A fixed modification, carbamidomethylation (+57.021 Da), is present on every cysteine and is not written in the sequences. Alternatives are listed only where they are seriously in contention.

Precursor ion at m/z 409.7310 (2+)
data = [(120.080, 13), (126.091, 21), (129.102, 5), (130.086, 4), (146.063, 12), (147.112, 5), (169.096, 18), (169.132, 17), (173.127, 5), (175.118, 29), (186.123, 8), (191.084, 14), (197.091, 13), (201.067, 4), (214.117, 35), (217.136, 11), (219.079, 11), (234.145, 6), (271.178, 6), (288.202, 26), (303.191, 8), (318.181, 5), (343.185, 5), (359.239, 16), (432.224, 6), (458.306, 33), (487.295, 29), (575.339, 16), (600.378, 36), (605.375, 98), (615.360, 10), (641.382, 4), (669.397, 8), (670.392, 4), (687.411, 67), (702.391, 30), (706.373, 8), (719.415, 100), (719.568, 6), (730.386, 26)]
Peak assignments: y_1 175.118; y_2 288.202; y_3 359.239; y_5 600.378; y_6 687.411; b_2 219.079; y_2-NH3 271.178; y_6-H2O 669.397; b_2-H2O 201.067; a_2 191.084
Sequences that fit:
  MSQIALR, probability 95%
Mods: none
Elemental formula: C34H63N11O10S
Calculated mass: 817.4480 Da
Bond coverage: 5 of 6
Species: Caenorhabditis elegans
Observed mass: 817.447 Da
Stretches of unproven order: Q3-I4

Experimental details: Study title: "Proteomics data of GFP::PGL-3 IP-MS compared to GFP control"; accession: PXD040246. The origin of the sample is Caenorhabditis elegans. Embryo extracts incubated with GFP-Trap beads, washed, boiled in SDS buffer, SDS-PAGE and in-gel digestion; nanoLC (C18, 73-min gradient) on Orbitrap Exploris 480 with FAIMS Pro (CV -45/-65), DDA, label-free quantification. Conditions of this sample: material: embryos; treatment: heat stress (26 °C); extract: GFP-Trap immunoprecipitation. Digested with trypsin. Fragment spectra were generated by HCD and measured on Orbitrap Exploris 480.